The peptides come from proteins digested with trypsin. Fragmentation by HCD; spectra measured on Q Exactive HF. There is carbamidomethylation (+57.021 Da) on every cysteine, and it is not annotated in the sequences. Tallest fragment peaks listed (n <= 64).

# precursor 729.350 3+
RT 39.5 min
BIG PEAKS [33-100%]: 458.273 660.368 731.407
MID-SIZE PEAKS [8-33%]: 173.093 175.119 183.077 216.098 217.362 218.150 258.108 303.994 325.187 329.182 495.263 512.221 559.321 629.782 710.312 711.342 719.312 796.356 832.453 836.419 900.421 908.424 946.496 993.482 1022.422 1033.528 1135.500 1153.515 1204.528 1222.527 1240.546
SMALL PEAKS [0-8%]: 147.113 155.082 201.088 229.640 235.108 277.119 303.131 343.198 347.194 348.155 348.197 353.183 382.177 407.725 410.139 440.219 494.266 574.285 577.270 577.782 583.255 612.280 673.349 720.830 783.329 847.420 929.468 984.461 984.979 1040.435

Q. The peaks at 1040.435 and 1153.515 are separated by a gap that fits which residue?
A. Gap: 113.080 | Match: leucine or isoleucine (L/I) | Residue mass: 113.084

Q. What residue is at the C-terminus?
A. Arginine [R].

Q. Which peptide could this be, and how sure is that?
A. EAGLSQSHDDLSNTATTPSVR [secure]

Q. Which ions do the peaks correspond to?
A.
| m/z | ion |
|---|---|
| 173.093 | a2 |
| 175.119 | y1 |
| 183.077 | b2-H2O |
| 201.088 | b2 |
| 216.098 | internal-SQ |
| 229.640 | y4 2+ |
| 258.108 | b3 |
| 303.131 | internal-SQS |
| 329.182 | internal-LSQ |
| 353.183 | b4-H2O |
| 407.725 | y8-H2O 2+ |
| 440.219 | b5-H2O |
| 458.273 | y4 |
| 559.321 | y5 |
| 660.368 | y6 |
| 719.312 | b14-H2O 2+ |
| 731.407 | y7 |
| 832.453 | y8 |
| 908.424 | y17 2+ |
| 929.468 | y9-NH3 |
| 946.496 | y9 |
| 993.482 | y19 2+ |
| 1022.422 | b10-H2O |
| 1033.528 | y10 |
| 1040.435 | b10 |
| 1135.500 | b11-H2O |
| 1153.515 | b11 |
| 1222.527 | b12-H2O |
| 1240.546 | b12 |